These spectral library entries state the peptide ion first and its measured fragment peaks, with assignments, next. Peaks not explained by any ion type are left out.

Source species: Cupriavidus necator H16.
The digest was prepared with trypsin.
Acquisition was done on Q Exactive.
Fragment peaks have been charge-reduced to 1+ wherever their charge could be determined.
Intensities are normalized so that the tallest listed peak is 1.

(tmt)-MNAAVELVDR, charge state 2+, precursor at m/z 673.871
102.056(0.07) <imm E>
112.088(0.13) <imm R-NH3>
158.093(0.12) <y1-NH3+>
175.120(0.72) <y1+>
230.172(0.75) <cleaved tag>
333.217(0.04) <a1+>
361.213(0.06) <b1+>
475.256(0.05) <b2+>
502.299(0.05) <y4+>
546.290(0.04) <b3+>
617.331(0.15) <b4+>
716.398(0.12) <b5+>
730.416(0.04) <y6+>
845.441(0.21) <b6+>
958.526(0.06) <b7+>
986.530(0.09) <y9+>
1172.619(0.07) <b9+>
1346.735(1.00) <prec+>
How sure: 99%

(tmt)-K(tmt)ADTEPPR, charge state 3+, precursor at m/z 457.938
102.056(0.05) <imm E>
112.088(0.14) <imm R-NH3>
158.094(0.10) <y1-NH3+>
175.120(0.48) <y1+>
230.172(0.43) <cleaved tag>
255.147(0.08) <y2-NH3+>
272.173(0.04) <y2+>
352.200(0.13) <y3-NH3+>
369.227(0.40) <y3+>
559.436(0.07) <a1+>
587.432(0.05) <b1+>
599.319(0.16) <y5+>
773.497(0.44) <b3+>
846.550(0.04) <a4+>
856.534(0.04) <b4-H2O+>
874.545(0.16) <b4+>
975.594(0.27) <a5+>
1003.588(0.49) <b5+>
1100.641(0.07) <b6+>
1371.809(1.00) <prec+>
How sure: 99%

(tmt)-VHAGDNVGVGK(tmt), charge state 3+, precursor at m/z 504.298
110.072(0.13) <imm H>
157.098(0.03) <int(VG)>
230.078(0.03) <int(DN)>
230.171(0.59) <cleaved tag>
233.654(0.32) <b2++>
244.094(0.05) <int(AGD)>
301.245(0.07) <a1+>
329.241(0.22) <b1+>
376.277(0.38) <y1+>
403.213(0.05) <b6-H2O++>
433.299(0.76) <y2+>
438.304(0.06) <a2+>
466.299(0.40) <b2+>
532.367(0.20) <y3+>
537.337(0.26) <b3+>
589.388(0.73) <y4+>
594.358(0.24) <b4+>
688.457(0.05) <y5+>
709.385(0.95) <b5+>
795.434(0.33) <a6+>
806.401(0.16) <b6-NH3+>
823.429(1.00) <b6+>
894.502(0.13) <a7+>
904.485(0.03) <b7-H2O+>
922.497(0.07) <b7+>
962.494(0.08) <b8-NH3+>
979.520(0.09) <b8+>
How sure: 99%

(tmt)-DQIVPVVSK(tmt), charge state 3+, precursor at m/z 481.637
169.134(0.48) <int(VP-CO)>
197.129(0.29) <int(VP)>
230.171(0.49) <cleaved tag>
296.198(0.04) <int(VPV)>
345.198(0.19) <b1+>
376.277(0.55) <y1+>
445.262(0.17) <a2+>
463.309(0.60) <y2+>
473.257(1.00) <b2+>
558.346(0.39) <a3+>
562.378(0.62) <y3+>
586.341(0.88) <b3+>
657.414(0.07) <a4+>
661.445(0.15) <y4+>
685.410(0.42) <b4+>
758.499(0.43) <y5+>
881.530(0.04) <b6+>
How sure: 99%